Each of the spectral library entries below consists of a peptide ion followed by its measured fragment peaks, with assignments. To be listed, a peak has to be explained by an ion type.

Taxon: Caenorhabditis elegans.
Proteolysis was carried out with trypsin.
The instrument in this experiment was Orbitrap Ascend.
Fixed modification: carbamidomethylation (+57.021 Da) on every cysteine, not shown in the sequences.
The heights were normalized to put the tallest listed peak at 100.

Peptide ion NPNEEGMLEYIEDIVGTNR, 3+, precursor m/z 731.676
136.08=68 Y immonium
175.12=20 y1
212.10=5 b2
243.13=12 int(LE)
245.08=5 int(ED)
289.16=6 y2
358.16=15 int(IED)
371.23=5 int(IVGT)
390.21=15 y3
429.22=7 y4-H2O
447.23=100 y4
455.19=5 b4
521.22=12 int(YIED)
546.30=79 y5
659.38=22 y6
755.27=5 b7-NH3
772.29=24 b7
774.41=49 y7
885.37=9 b8
903.45=70 y8
986.42=5 a9
997.40=10 b9-NH3
1014.42=61 b9
1016.54=19 y9
1160.46=10 b10-NH3
1177.48=42 b10
1179.60=11 y10
1290.57=9 b11
1534.63=23 b13
Posterior probability: 99%

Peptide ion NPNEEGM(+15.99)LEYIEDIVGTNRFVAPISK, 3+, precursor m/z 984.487
129.10=9 y1-H2O
136.08=8 Y immonium
147.11=9 y1
184.11=13 a2
195.08=19 b2-NH3
212.10=46 b2
216.13=9 y2-H2O
234.14=37 y2
244.09=11 int(NE)
298.18=7 int(PIS)
308.14=11 b3-H2O
309.12=30 b3-NH3
326.15=10 b3
341.15=11 int(PNE)
373.13=7 int(NEE)
437.18=6 b4-H2O
438.16=16 b4-NH3
444.28=59 y4
455.19=27 b4
470.19=8 int(PNEE)
515.32=30 y5
567.21=13 b5-NH3
584.23=20 b5
595.34=17 y11^2
644.87=9 y12^2
701.41=14 y13^2
758.93=11 y14^2
771.26=6 b7-NH3
788.29=7 b7
823.45=21 y15^2
879.99=26 y16^2
901.37=7 b8
914.12=14 y24^3
946.47=77 y25^3
961.53=47 y17^2
963.15=23 precursor-CH4SO^3
978.48=36 precursor-H2O^3
978.81=100 precursor-NH3^3
1017.54=7 y18-NH3^2
1026.04=38 y18^2
1030.41=11 b9
1082.59=44 y19^2
1152.62=26 y21-CH4SO^2
1156.10=10 y20^2
1156.61=20 y20^2 M+1
1176.10=5 y21-NH3^2
1184.61=60 y21^2
1189.67=40 y11
1193.48=9 b10
1217.13=17 y22-CH4SO^2
1240.13=9 y22-H2O^2
1249.14=55 y22^2
1254.59=7 b22^2
1281.66=16 y23-CH4SO^2
1288.74=25 y12
1304.65=11 y23-H2O^2
1313.66=39 y23^2
1338.68=6 y24-CH4SO^2
1339.18=13 y24-CH4SO^2 M+1
1362.17=8 y24-NH3^2
1370.68=17 y24^2
1371.18=33 y24^2 M+1
1401.83=10 y13
1516.84=10 y14
1645.89=17 y15
1758.99=6 y16
1922.05=6 y17
Posterior probability: 99%